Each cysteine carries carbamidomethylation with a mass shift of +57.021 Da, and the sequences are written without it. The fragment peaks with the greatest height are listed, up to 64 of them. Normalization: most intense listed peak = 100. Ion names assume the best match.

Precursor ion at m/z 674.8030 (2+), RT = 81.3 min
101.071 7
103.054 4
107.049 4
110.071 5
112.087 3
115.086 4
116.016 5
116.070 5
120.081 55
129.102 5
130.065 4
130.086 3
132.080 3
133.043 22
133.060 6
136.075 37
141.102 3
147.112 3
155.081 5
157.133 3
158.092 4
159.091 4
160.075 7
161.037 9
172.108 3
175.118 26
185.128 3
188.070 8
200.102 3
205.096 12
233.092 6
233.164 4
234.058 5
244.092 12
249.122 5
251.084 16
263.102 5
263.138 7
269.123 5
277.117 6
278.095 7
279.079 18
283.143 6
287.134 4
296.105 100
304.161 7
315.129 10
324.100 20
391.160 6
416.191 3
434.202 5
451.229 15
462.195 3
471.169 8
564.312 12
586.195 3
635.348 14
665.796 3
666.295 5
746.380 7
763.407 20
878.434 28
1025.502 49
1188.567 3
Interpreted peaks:
296.105  a(2)
120.081  F immonium
1025.502  y(8)
136.075  Y immonium
878.434  y(7)
175.118  y(1)
133.043  a(1)
763.407  y(6)
324.100  b(2)
451.229  y(3)
635.348  y(5)
564.312  y(4)
244.092  int DQ
315.129  int DQA
471.169  b(3)
746.380  y(6)-17
304.161  y(2)
101.071  Q immonium
277.117  int FE
391.160  int FDQ
249.122  int FE-28
263.102  int FD
434.202  y(3)-17
158.092  y(1)-17
287.134  y(2)-17
462.195  int FDQA
1188.567  y(9)
200.102  int QA
157.133  int AL-28
172.108  int QA-28
185.128  int AL
665.796  parent-18^2
112.087  R-17 immonium
586.195  b(4)
Suggested sequence: CYFDQALFER
P(correct): 99%
Elemental formula: C61H85N15O18S | Monoisotopic mass: 1347.5918 Da | Precursor error: -0.2 ppm | Intensity explained: 74% | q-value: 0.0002 | Organism: Brugia malayi | Observed mass: 1347.591 Da | Order not shown by the fragments: none

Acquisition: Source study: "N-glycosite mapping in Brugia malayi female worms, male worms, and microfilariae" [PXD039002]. The material is from Brugia malayi. Experimental condition: material: microfilariae; time: microfilariae; treatment: PNGase F deglycosylation in 18O water; extract: total tryptic peptides (no enrichment). Digested with trypsin. The mass spectrometer used was Q Exactive, with HCD as the fragmentation method.